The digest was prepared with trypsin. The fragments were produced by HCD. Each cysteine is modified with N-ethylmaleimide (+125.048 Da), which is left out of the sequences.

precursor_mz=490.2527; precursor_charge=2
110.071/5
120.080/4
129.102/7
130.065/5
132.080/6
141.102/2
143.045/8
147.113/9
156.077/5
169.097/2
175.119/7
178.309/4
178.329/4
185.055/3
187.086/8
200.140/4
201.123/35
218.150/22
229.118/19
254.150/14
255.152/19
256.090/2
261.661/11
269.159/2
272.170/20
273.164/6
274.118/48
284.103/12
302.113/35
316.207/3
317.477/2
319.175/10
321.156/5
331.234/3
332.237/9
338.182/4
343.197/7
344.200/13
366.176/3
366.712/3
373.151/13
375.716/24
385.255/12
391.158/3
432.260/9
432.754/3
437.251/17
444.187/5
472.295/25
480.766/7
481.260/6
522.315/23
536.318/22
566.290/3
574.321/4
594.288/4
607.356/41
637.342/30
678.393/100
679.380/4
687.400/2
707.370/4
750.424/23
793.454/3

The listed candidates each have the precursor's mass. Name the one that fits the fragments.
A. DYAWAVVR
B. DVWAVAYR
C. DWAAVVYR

C fits best. Ion matches (b and y): 1 for A, 2 for B and 9 for C.

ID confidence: 99%
Fragment annotation: y1 (175.119), a2 (274.118), b2-H2O (284.103), b2 (302.113), y2-NH3 (321.156), y2 (338.182), b3 (373.151), y3 (437.251), b4 (444.187), y4 (536.318), y5 (607.356), y6 (678.393)
Likely also present: DLLDHLPR/2 at m/z 489.77, with b2 (229.118), y2 (272.170), y3 (385.255), y4 (522.315), b5 (594.288), y5 (637.342), b6 (707.370), y6 (750.424)